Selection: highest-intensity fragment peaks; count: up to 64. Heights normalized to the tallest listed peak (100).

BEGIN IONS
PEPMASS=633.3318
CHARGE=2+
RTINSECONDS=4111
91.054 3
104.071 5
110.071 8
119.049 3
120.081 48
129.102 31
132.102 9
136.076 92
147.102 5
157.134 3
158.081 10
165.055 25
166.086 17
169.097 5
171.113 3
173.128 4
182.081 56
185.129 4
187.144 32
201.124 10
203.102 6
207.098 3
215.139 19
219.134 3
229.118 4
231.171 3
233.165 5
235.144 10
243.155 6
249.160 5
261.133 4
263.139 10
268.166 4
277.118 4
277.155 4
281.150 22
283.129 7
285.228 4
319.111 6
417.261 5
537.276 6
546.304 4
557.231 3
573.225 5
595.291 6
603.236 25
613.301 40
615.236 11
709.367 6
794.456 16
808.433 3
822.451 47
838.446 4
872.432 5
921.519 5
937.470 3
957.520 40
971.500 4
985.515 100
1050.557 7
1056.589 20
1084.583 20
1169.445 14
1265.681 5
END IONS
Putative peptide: FLREYLYVY (firm)
PTMs: none
Precursor error: -0.1 ppm
Intensity explained: 55%
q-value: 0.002
Protein's organism: Homo sapiens
Order not shown by the fragments: F1-R3
Annotated peaks: 120.08 [imm. F]; 136.08 [imm. Y]; 182.08 [y(1)]; 233.17 [a(2)]; 249.16 [int YL-CO]; 263.14 [y(2)-H2O]; 277.16 [int YL]; 281.15 [y(2)]; 417.26 [b(3)]; 546.30 [b(4)]; 709.37 [b(5)]; 794.46 [a(6)]; 822.45 [b(6)]; 957.52 [a(7)]; 985.52 [b(7)]; 1056.59 [a(8)]; 1084.58 [b(8)]

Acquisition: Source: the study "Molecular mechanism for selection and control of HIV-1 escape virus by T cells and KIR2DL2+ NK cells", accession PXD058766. Organisms in this study: Homo sapiens and Human immunodeficiency virus 1. Sample details: strain: CD4.221-C*12:02; material: B lymphoblastoid cells; treatment: HIV-1 NL4-3 PolV472A infection; genotype: virus Pol V472A mutant; time: 3 days post infection; extract: HLA class I peptides (W6/32 immunoprecipitation); fraction: even fraction pool. The peptides under study were measured in the absence of a protease digestion step. MS used: Q Exactive HF.